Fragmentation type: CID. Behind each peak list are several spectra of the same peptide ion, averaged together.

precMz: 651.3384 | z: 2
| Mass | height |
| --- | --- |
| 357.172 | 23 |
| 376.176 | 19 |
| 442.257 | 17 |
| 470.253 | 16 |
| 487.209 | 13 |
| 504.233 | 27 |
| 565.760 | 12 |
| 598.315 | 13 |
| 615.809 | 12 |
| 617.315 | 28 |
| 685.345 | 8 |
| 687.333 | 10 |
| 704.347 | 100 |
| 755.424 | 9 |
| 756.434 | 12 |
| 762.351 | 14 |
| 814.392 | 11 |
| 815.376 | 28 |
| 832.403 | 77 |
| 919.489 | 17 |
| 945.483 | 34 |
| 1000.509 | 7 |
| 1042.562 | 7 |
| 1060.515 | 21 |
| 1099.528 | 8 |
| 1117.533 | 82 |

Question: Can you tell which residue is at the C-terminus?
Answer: Lysine, symbol K.

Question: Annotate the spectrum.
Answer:
m/z 376.176: y3
m/z 504.233: y4
m/z 617.315: y5
m/z 704.347: y6
m/z 832.403: y7
m/z 945.483: y8
m/z 1060.515: y9
m/z 1117.533: y10
m/z 615.809: y11++
m/z 357.172: b4
m/z 470.253: b5
m/z 598.315: b6
m/z 685.345: b7
m/z 487.209: y4-NH3
m/z 814.392: y7-H2O
m/z 815.376: y7-NH3
m/z 1099.528: y10-H2O
m/z 442.257: a5

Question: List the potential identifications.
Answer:
* ALGDLQSLQNDK (0.99)

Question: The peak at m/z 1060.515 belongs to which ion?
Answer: What appears at m/z 1060.515 is y9, namely the last 9 residues (DLQSLQNDK), charge 1+.

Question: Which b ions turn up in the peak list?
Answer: b4, b5, b6 and b7.

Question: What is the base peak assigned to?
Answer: m/z 704.347: y6, the last 6 residues (SLQNDK), charge 1+.

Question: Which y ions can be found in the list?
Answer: y3, y4, y5, y6, y7, y8, y9, y10 and y11.